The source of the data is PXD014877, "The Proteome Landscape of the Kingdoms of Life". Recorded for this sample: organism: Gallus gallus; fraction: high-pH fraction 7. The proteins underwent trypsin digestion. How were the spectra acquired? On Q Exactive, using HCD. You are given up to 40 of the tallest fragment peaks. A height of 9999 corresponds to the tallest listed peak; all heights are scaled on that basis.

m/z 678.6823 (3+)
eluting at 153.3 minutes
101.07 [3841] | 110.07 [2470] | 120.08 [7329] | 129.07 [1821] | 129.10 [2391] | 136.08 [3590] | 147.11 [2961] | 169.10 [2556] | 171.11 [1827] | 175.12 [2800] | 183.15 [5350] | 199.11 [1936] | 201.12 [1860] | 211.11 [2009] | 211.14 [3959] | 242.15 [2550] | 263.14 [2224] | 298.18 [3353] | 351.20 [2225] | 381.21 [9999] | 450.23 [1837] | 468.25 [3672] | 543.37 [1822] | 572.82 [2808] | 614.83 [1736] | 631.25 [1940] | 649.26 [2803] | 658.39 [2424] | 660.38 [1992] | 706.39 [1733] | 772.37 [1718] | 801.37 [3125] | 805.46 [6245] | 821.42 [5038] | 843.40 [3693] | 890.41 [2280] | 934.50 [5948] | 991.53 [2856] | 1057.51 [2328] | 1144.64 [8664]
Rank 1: AGGSASAM[Oxidation]LQPLLDNQIGFK
Match confidence: 0.90
Close rivals: none
Modified residues: oxidation on M8
Formula: C88H144N24O29S
Precursor error: -0.1 ppm
Share of listed intensity explained: 39%
Bond coverage: 8 of 19
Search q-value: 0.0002
Precursor neutral mass: 2033.025 Da
Residues whose order the peaks leave open: A1-G2, G3-M8, L9-Q10, P11-L12, N15-I17, G18-F19
Identified fragments:
- 147.11: y(1)
- 351.20: y(3)
- 706.39: y(6)
- 821.42: y(7)
- 934.50: y(8)
- 1144.64: y(10)
- 572.82: y(10)(2+)
- 129.07: b(2)
- 649.26: b(8)
- 890.41: b(10)
- 129.10: y(1)-18
- 631.25: b(8)-18
- 101.07: a(2)
- 120.08: imm(F)